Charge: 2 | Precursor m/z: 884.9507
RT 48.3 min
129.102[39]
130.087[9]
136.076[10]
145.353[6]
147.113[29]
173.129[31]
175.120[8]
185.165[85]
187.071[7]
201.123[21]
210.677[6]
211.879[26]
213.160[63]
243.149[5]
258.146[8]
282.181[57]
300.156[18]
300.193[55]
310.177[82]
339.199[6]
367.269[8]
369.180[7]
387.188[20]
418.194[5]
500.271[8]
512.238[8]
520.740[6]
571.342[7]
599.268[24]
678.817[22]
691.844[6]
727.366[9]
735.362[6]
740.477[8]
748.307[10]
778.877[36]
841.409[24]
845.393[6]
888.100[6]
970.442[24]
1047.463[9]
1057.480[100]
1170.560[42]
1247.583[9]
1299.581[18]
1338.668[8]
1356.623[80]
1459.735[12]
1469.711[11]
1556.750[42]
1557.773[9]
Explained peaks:
mz,ion
147.113,y1+
310.177,y2+
512.238,y4+
599.268,y5+
727.366,y6+
841.409,y7+
970.442,y8+
1057.480,y9+
1170.560,y10+
1356.623,y12+
678.817,y12++
1469.711,y13+
735.362,y13++
1556.750,y14+
778.877,y14++
213.160,b2+
300.193,b3+
1459.735,b14+
129.102,y1-H2O+
130.087,y1-NH3+
282.181,b3-H2O+
185.165,a2+
173.129,int. SL-CO
187.071,int. GE
201.123,int. SL
258.146,int. SLG
300.156,int. LGE
387.188,int. SLGE
418.194,int. KSSD
136.076,immonium Y
Candidates:
1) LVSLGEISENKSSDYK (99%)
Monoisotopic mass: 1767.8891 Da | Precursor mass error: -1.2 ppm | Intensity explained: 84% | Bonds covered: 12 of 15 | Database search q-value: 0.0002 | Organism: Clostridioides difficile | Order not shown by the fragments: L1-V2, G5-E6, S13-D14

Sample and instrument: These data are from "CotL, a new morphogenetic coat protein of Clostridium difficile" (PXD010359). The origin of the sample is Clostridioides difficile 630. Experimental condition: strain: 630; material: spores; extract: total spore proteins, urea 8 M. The proteins underwent trypsin digestion. MS/MS on Q Exactive HF, fragmentation by HCD.